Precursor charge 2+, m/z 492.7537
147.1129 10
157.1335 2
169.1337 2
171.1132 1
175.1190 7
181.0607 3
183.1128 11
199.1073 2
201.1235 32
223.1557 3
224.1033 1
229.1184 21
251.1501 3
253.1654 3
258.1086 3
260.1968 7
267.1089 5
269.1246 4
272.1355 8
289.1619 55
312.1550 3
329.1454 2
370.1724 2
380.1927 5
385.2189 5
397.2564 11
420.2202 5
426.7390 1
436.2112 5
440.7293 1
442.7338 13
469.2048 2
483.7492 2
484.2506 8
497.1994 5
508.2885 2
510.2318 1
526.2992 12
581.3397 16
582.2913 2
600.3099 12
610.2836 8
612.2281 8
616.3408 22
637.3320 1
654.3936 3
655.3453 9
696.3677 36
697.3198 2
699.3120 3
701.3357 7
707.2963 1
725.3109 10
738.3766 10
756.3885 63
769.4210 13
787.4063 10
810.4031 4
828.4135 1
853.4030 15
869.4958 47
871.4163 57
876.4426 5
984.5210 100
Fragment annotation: 147.1129 [y1], 260.1968 [y2], 397.2564 [y3], 526.2992 [y4], 655.3453 [y5], 756.3885 [y6], 871.4163 [y7], 436.2112 [y7 2+], 229.1184 [b2], 725.3109 [b6], 508.2885 [y4-H2O], 637.3320 [y5-H2O], 738.3766 [y6-H2O], 853.4030 [y7-H2O], 312.1550 [b3-H2O], 707.2963 [b6-H2O], 201.1235 [a2], 697.3198 [a6], 483.7492 [prec-H2O 2+], 380.1927 [int EHL], 497.1994 [int TEEH]
Match: LDTEEHLK
Confidence: high
Alternative assignments: nothing close
Formula: C42H69N11O16
Theoretical neutral mass: 983.4924 Da
Error: +0.5 ppm
Explained intensity: 39%
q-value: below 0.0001
Source protein: Polyribonucleotide nucleotidyltransferase 1, mitochondrial (Pnpt1, Q8K1R3)
Position in protein: 318-325
Species: Mus musculus
Residues whose order the peaks leave open: none

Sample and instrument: Organism of origin: Mus musculus. The proteins had been digested by trypsin. MS instrument: Q Exactive HF. Processing: isotope clusters collapsed and converted to charge 1; other peaks left as measured.